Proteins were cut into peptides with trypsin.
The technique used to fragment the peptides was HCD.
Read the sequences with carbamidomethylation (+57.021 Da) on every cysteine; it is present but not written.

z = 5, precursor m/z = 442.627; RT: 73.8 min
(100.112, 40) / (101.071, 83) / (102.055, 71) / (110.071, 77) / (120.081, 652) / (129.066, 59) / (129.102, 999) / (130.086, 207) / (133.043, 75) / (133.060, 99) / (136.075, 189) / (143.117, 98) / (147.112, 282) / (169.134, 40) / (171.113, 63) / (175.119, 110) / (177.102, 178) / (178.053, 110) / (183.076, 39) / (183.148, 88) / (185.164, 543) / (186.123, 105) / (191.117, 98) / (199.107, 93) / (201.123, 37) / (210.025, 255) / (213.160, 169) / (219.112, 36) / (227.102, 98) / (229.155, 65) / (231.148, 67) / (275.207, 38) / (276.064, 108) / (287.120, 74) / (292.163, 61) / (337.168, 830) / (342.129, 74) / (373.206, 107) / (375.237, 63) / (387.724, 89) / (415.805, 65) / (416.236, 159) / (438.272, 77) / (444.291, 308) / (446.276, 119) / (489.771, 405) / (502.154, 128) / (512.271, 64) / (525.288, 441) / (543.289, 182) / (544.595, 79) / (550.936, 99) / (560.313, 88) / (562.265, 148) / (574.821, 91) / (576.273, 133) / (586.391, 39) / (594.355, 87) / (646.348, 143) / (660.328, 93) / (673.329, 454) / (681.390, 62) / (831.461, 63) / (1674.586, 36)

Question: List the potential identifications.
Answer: KVFANPEDCVAFGKGENAKK
Assignment confidence: confident, 99%

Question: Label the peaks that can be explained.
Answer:
129.102	y(1)-H2O
120.081	Imm-F
525.288	y(10)^2
489.771	y(9)^2
147.112	y(1)
130.086	y(1)-NH3
543.289	b(5)-NH3
416.236	y(8)^2
646.348	y(6)
502.154	int PEDC
446.276	b(4)
574.821	y(11)^2
387.724	y(7)^2
560.313	b(5)
133.043	Imm-C(cam)
342.129	int PED
102.055	Imm-E
375.237	b(3)
831.461	y(8)
275.207	y(2)

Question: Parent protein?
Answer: Microsomal glutathione S-transferase 1 (MGST1, P10620), residues 42 to 61.

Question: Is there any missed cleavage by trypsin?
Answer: It contains 3, located after K1, K14 and K19.